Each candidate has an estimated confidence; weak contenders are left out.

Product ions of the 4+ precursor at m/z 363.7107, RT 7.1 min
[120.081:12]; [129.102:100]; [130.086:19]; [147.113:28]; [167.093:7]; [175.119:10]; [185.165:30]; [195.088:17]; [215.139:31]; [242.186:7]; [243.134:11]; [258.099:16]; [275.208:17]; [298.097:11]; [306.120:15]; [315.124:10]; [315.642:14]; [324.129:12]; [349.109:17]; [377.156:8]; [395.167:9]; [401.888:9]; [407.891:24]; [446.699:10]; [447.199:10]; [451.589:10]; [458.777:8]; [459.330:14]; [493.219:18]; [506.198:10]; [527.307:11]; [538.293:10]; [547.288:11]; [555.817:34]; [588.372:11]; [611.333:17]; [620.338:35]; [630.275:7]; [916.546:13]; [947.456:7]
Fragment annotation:
m/z 129.102: y1-H2O
m/z 130.086: y1-NH3
m/z 147.113: y1
m/z 185.165: a2
m/z 275.208: y2
m/z 306.120: internal-EGH-H2O
m/z 324.129: internal-EGH
m/z 395.167: internal-EGHA
m/z 451.589: y12+++
m/z 458.777: y8++
m/z 459.330: y4
m/z 527.307: y9++
m/z 555.817: y10++
m/z 588.372: y5
m/z 611.333: y11-H2O++
m/z 620.338: y11++
m/z 916.546: y8
ID: VLEGHAEKEALKK (99%)
Chemical formula: C64H110N18O20
Precursor error: -0.5 ppm
Matched intensity: 57%
Cleavages seen: 9 of 12
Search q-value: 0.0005
From protein: Lupus La protein homolog (Ssb, P32067)
Species: Mus musculus
Measured neutral mass: 1450.814 Da

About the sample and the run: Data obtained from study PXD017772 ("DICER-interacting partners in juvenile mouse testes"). Source organism: Mus musculus. Digestion was done with trypsin. Which instrument and fragmentation? Q Exactive HF-X and HCD.